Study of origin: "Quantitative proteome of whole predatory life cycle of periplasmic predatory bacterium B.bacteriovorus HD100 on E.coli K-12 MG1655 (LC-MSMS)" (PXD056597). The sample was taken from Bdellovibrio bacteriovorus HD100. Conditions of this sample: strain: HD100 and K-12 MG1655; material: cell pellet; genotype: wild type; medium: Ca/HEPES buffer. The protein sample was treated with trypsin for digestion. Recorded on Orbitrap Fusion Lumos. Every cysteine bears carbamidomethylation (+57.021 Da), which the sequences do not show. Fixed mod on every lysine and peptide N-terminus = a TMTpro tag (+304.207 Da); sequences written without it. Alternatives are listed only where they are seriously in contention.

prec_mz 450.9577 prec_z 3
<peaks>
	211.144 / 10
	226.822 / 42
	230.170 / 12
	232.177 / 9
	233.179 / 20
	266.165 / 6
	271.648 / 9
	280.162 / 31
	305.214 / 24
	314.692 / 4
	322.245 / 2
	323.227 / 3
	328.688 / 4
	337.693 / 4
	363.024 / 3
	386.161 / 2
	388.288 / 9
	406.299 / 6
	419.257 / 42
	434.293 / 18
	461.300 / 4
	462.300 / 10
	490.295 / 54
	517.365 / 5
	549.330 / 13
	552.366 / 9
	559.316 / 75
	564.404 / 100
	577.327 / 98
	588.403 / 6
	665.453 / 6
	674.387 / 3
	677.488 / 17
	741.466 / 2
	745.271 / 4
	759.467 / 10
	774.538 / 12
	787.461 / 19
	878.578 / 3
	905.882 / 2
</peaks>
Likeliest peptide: NASPILK
Estimated confidence: firm, 99%
Calculated monoisotopic mass: 1349.8528 Da
Mass error: -1.1 ppm
Share of listed intensity explained: 71%
Bond coverage: 5 of 6
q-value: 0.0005
From protein: NAD-dependent malic enzyme (maeA, Q6MJE4)
Residues: 252-258
Taxon: Bdellovibrio bacteriovorus
Measured neutral mass: 1349.851 Da
Order taken from the database: L6-K7
Explained peaks: 211.144 int PI, 305.214 whole tag, 419.257 b1, 434.293 y1-NH3, 462.300 a2, 490.295 b2, 549.330 a3, 559.316 b3-H2O, 564.404 y2, 577.327 b3, 677.488 y3, 759.467 a5, 774.538 y4, 787.461 b5